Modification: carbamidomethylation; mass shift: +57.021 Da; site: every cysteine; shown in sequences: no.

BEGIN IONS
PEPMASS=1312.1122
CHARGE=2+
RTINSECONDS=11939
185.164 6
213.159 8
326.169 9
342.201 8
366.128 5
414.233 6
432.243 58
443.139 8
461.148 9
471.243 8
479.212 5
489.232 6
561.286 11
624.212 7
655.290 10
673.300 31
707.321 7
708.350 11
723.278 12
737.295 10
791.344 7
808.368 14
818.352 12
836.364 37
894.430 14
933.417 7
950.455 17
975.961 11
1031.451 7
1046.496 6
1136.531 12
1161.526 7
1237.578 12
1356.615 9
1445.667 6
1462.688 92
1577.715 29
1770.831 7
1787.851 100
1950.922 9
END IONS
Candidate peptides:
  IVEESDYPIDPQTWNQFEPTSK (confidence 99%)
Modifications: none; Molecular formula: C118H171N27O41; Monoisotopic mass: 2622.2126 Da; Explained intensity: 89%; Backbone bonds with an ion: 14 of 21; Stretches of unproven order: I1-V2, S5-D6, P11-Q12, N15-Q16, P19-K22
Identified fragments:
432.243 y4
561.286 y5
708.350 y6
950.455 y8
1136.531 y9
1237.578 y10
1462.688 y12
1577.715 y13
1787.851 y15
894.430 y15^2
1950.922 y16
975.961 y16^2
213.159 b2
342.201 b3
471.243 b4
673.300 b6
836.364 b7
933.417 b8
1046.496 b9
1161.526 b10
414.233 y4-18
1445.667 y12-17
1770.831 y15-17
655.290 b6-18
818.352 b7-18
185.164 a2
808.368 a7
326.169 internal-PID
366.128 internal-SDY
461.148 internal-EESD
489.232 internal-DYPI

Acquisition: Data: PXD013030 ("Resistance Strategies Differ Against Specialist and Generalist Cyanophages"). The sample: organism: Synechococcus; treatment: cyanophage infection. Proteolytic enzyme: trypsin. Instrument used: Q Exactive. Fragmentation used: HCD.